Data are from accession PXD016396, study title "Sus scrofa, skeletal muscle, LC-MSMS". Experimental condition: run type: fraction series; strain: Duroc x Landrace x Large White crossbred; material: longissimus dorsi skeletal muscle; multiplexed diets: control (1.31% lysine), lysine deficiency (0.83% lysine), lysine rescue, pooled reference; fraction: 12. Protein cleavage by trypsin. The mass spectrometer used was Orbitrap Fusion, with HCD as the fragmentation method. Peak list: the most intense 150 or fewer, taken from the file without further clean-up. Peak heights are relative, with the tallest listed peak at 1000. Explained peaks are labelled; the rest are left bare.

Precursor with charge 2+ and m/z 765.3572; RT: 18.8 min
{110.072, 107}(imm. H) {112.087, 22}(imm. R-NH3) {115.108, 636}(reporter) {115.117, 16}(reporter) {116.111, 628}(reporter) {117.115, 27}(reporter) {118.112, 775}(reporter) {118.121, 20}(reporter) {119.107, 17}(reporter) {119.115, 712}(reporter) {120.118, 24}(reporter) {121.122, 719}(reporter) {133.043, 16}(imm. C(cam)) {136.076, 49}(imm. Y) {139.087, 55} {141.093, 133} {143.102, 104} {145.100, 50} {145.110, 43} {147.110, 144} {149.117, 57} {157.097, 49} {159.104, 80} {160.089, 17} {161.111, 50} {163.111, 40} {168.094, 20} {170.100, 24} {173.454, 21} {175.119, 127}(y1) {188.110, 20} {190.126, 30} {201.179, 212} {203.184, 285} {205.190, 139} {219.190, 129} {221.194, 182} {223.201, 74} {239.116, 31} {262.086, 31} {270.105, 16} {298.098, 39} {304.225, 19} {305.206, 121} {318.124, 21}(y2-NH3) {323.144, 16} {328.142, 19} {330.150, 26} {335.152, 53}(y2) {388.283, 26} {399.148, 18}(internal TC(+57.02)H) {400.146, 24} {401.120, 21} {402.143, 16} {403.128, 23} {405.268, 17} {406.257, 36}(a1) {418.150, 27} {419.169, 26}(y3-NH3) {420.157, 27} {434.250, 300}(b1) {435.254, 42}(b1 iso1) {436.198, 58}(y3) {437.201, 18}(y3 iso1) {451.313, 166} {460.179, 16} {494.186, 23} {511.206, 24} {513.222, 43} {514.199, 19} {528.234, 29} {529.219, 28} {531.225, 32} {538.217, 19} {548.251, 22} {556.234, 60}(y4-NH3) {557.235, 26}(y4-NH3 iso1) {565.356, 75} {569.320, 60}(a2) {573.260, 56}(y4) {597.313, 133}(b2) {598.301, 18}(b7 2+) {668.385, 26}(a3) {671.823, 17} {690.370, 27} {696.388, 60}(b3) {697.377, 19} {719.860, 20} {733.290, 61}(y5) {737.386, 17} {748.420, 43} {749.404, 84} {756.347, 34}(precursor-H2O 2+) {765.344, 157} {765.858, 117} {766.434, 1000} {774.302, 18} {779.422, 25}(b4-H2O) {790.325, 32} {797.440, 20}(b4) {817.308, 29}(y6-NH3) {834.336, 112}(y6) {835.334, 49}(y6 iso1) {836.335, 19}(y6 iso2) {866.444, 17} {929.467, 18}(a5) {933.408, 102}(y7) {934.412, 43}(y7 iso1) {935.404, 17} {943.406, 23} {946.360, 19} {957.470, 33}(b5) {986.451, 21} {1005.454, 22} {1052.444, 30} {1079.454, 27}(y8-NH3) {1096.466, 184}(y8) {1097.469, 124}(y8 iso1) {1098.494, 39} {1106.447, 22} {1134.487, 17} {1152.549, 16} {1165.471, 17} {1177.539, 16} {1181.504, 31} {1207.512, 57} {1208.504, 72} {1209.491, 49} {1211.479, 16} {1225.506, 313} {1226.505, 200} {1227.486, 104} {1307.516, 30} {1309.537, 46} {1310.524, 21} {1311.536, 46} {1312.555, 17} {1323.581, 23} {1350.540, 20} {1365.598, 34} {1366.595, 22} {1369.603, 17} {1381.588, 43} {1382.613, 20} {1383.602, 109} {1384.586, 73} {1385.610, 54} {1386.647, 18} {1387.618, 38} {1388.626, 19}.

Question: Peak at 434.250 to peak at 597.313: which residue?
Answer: Subtraction gives 163.063, which matches the residue mass of tyrosine (Y) (163.063).

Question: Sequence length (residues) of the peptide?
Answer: The peptide has 9 residues.

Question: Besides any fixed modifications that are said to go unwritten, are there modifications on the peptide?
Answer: Yes, as follows: an iTRAQ 8-plex tag on the N-terminus, carbamidomethylation on C5 and carbamidomethylation on C8.

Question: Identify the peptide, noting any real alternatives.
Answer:
1) (+304.21)-EYVTC(+57.02)HTC(+57.02)R - confident

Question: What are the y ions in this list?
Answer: y1, y2, y3, y4, y5, y6, y7 and y8.

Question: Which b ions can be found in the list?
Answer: b1, b2, b3, b4, b5 and b7.

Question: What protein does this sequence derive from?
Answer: Eukaryotic translation initiation factor 2 subunit 2 (A0A480KE17), residues 277 to 285 (not unique: other genes encoding it, 1).

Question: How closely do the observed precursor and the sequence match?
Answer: The mass error is -4.6 ppm, as the calculated m/z is 765.3607.